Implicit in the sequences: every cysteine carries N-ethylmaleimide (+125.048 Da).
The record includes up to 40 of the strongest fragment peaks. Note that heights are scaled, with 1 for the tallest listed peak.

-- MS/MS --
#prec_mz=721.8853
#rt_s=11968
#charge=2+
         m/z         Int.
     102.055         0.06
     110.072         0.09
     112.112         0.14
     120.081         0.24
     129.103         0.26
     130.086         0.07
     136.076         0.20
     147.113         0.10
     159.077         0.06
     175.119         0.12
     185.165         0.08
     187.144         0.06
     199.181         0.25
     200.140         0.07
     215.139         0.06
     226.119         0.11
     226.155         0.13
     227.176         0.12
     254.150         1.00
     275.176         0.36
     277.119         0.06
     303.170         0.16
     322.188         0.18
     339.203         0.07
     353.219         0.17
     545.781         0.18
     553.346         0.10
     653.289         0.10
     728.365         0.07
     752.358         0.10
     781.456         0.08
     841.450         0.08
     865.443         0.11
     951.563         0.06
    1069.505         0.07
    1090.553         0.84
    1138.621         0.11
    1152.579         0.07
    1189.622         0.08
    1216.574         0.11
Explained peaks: 102.055 Imm-E; 112.112 a1; 120.081 Imm-F; 175.119 y1; 226.119 int(PQ); 226.155 a2; 254.150 b2; 322.188 y2; 339.203 int(PQL); 353.219 b3; 545.781 y9(2+); 653.289 y5; 752.358 y6; 865.443 y7; 1090.553 y9; 1189.622 y10
Ranking:
- [Delta:H(2)C(2)]-LNVPQLVSEDFR	85%
Theoretical neutral mass: 1441.7565 Da | Mass error: -0.3 ppm | Share of listed intensity explained: 57% | Bonds covered: 7 of 11 | Protein match: Eukaryotic translation initiation factor 3 subunit A (eIF3a, Q9VN25) | Position in protein: 381-392 | Taxon: Drosophila melanogaster | Observed mass: 1441.756 Da | Order taken from the database: L1-N2, P4-Q5, S8-D10

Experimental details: Source species: Drosophila melanogaster. Conditions of this sample: strain: S2R+; material: cells; genotype: control knockdown (lacZ dsRNA). Protein cleavage by trypsin. Peptides were fragmented with HCD and the spectra were recorded on Q Exactive Plus.